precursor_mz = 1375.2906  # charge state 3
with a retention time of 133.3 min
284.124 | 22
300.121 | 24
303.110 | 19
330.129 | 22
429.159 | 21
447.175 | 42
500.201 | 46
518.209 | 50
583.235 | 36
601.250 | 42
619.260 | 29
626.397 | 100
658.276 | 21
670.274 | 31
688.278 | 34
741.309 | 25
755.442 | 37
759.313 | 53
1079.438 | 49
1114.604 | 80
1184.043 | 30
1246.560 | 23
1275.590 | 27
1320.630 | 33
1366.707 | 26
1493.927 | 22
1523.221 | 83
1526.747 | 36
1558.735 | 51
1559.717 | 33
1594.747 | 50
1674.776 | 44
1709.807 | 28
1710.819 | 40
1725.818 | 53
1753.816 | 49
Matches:
#1 STEEATSAC(+57.02)AAPDVLAAIHDC(+57.02)IDQAC(+57.02)HDAC(+57.02)KEPLQLR: 0.90
Formula: C168H271N51O62S4 | Monoisotopic mass: 4122.8503 Da | Precursor mass error: -0.1 ppm | Bonds covered: 13 of 36 | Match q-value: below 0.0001 | Protein match: A-kinase anchor protein 7-like phosphoesterase domain-containing protein (LtaPh_3207000, A0A640KNW8) | Observed mass: 4122.850 Da
What each peak is:
626.397 → y5
1523.221 → y26^2
1114.604 → y9
1725.818 → y14
759.313 → b8-18
1558.735 → y27^2
518.209 → b5
1079.438 → b11
500.201 → b5-18
447.175 → b4
601.250 → b6-18
755.442 → y6
1526.747 → y12
688.278 → b7-18
619.260 → b6
1709.807 → y30^2
1275.590 → y21^2
1366.707 → y11
300.121 → b3-18
330.129 → internal-EEA
284.124 → internal-APD
429.159 → b4-18
303.110 → internal-AC(+57.02)A

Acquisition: The study's record names Leishmania tarentolae and Trypanosoma cruzi cruzi. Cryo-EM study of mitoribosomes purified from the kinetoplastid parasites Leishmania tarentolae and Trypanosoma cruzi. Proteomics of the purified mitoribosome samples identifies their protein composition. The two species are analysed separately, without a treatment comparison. The enzyme used for digestion was trypsin. Spectra from Q Exactive, fragmentation method HCD.